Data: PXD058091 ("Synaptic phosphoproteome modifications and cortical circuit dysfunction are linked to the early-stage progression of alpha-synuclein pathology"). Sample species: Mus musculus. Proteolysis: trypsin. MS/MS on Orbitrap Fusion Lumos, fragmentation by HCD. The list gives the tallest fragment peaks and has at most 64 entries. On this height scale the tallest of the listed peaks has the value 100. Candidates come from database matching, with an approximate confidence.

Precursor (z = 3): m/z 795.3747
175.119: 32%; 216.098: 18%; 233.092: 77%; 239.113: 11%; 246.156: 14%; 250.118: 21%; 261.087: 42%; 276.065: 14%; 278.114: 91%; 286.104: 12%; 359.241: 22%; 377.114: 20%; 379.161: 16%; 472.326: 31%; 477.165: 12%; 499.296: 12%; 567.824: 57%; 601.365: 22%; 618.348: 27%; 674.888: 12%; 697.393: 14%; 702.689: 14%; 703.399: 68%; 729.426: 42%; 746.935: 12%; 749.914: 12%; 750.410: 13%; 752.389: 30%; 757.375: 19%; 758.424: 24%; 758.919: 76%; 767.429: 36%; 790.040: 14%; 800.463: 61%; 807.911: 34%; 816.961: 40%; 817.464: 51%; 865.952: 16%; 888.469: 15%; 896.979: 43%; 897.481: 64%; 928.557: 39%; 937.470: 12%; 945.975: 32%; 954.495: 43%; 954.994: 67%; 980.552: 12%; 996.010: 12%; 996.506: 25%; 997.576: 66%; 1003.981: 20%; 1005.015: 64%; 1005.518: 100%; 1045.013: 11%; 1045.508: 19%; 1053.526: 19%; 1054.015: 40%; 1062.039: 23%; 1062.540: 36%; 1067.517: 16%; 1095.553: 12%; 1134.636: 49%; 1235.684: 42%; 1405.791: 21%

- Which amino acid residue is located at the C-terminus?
  R (arginine).

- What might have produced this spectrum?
  YNTDC(+57.02)VQGLTHS(+79.97)KAQEILAR (secure)

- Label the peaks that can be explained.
  175.119  y1
216.098  internal NT
239.113  internal TH
246.156  y2
250.118  a2
261.087  b2-NH3
276.065  internal DC(+57.02)
278.114  b2
359.241  y3
377.114  internal TDC(+57.02)
379.161  b3
472.326  y4
477.165  b4-NH3
499.296  y9-H3PO4++
567.824  y10-H3PO4++
601.365  y5
618.348  y11-H3PO4++
674.888  y12-H3PO4++
703.399  y13-H3PO4++
729.426  y6
752.389  y13++
767.429  y14-H3PO4++
800.463  y7
807.911  y14-NH3++
816.961  y15-H3PO4++
817.464  y15-H3PO4++ iso1
865.952  y15++
896.979  y16-H3PO4++
897.481  y16-H3PO4++ iso1
928.557  y8
945.975  y16++
954.495  y17-H3PO4++
954.994  y17-H3PO4++ iso1
997.576  y9-H3PO4
1005.015  y18-H3PO4++
1005.518  y18-H3PO4++ iso1
1062.039  y19-H3PO4++
1062.540  y19-H3PO4++ iso1
1095.553  y9
1134.636  y10-H3PO4
1235.684  y11-H3PO4
1405.791  y13-H3PO4

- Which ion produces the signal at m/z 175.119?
  The signal at m/z 175.119 is annotated y1: the last residue (R), charge 1+.

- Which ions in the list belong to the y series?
  y1, y2, y3, y4, y5, y6, y7, y8, y9, y13, y15 and y16.

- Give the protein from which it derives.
  Sodium/potassium-transporting ATPase subunit alpha-3 (Atp1a3, Q6PIC6), residues 45 to 64.